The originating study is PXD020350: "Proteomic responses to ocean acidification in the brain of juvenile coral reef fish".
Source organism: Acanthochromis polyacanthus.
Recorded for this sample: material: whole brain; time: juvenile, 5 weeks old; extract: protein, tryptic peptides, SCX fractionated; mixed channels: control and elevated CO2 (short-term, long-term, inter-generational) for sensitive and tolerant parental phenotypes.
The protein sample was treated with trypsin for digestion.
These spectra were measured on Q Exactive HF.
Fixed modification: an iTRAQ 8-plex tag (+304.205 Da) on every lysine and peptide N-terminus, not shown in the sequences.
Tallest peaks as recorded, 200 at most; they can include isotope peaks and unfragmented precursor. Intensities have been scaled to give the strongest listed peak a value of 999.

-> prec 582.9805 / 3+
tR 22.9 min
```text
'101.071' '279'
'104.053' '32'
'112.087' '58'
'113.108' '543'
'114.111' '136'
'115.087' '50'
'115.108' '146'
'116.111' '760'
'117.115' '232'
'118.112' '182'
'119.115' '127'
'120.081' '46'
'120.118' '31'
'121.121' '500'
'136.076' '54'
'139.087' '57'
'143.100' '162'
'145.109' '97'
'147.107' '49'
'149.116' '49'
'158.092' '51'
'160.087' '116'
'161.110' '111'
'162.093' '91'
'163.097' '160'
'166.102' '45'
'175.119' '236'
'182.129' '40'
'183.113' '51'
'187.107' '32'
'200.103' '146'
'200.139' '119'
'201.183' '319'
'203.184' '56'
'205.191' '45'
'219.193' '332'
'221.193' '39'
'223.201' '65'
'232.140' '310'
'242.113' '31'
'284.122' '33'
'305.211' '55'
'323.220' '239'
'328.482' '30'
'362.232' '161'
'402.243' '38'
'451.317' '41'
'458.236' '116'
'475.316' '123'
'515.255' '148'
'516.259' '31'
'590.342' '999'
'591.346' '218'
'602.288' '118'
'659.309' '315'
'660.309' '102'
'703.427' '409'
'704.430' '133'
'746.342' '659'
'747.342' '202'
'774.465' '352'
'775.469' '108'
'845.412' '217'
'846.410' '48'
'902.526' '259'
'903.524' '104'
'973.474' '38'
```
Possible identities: {"GIDLAQVSGSGPEGR": "firm"}
Chemical formula: C66[13C]7H123N22[15N]O26 | Monoisotopic mass: 1745.9215 Da | Matched intensity: 78% | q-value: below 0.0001 | Observed mass: 1745.920 Da | Order not shown by the fragments: P12-E13
Explained peaks: {"101.071": "Imm-Q", "112.087": "Imm-R-NH3", "113.108": "reporter", "114.111": "reporter", "115.108": "reporter", "116.111": "reporter", "117.115": "reporter", "118.112": "reporter", "119.115": "reporter", "120.118": "reporter", "121.121": "reporter", "158.092": "y1-NH3", "175.119": "y1", "187.107": "internal-VS", "200.103": "internal-AQ", "232.140": "y2", "242.113": "internal-SGP", "284.122": "internal-GPE", "305.211": "tag ion", "362.232": "b1", "458.236": "y4", "475.316": "b2", "515.255": "y5", "516.259": "y5+i", "590.342": "b3", "591.346": "b3+i", "602.288": "y6", "659.309": "y7", "660.309": "y7+i", "703.427": "b4", "704.430": "b4+i", "746.342": "y8", "747.342": "y8+i", "774.465": "b5", "775.469": "b5+i", "845.412": "y9", "846.410": "y9+i", "902.526": "b6", "903.524": "b6+i", "973.474": "y10"}